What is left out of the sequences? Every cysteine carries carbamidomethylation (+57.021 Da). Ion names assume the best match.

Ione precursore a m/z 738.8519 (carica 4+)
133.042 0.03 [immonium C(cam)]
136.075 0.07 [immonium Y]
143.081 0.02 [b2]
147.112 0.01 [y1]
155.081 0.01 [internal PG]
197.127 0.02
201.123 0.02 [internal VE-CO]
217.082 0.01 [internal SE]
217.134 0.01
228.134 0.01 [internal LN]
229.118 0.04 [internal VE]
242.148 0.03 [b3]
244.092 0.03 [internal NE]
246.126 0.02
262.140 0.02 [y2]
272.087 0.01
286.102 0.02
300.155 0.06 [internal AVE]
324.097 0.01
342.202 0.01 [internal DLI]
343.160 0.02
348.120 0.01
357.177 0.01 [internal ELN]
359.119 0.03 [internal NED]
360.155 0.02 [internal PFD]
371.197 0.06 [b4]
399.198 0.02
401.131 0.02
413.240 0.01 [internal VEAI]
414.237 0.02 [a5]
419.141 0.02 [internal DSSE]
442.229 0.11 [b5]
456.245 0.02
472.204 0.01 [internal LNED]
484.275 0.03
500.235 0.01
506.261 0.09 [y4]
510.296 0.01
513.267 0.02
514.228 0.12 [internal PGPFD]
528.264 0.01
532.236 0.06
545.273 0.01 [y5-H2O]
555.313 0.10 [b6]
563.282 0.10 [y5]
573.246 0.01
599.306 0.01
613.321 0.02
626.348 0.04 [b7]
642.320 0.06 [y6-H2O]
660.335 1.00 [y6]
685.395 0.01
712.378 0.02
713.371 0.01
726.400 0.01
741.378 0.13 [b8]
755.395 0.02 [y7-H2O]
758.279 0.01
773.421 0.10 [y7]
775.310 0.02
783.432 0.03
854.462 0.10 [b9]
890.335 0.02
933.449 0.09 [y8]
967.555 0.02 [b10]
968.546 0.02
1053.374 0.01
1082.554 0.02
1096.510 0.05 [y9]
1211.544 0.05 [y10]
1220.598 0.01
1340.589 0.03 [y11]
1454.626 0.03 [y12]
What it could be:
1. AAVEAIADLIDSSELNEDYCIPGPFDK | 99%
PTMs: only the fixed ones; Chemical formula: C129H198N30O47S; Monoisotopic mass: 2951.3746 Da; Mass error: +1.3 ppm; Share of listed intensity explained: 84%; Bond coverage: 20 of 26; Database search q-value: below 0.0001; Order not fixed by the main ion series: D11-L15, P24-F25

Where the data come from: The sample comes from Staphylococcus aureus. The proteins underwent trypsin digestion. Instrument | Orbitrap Fusion Lumos.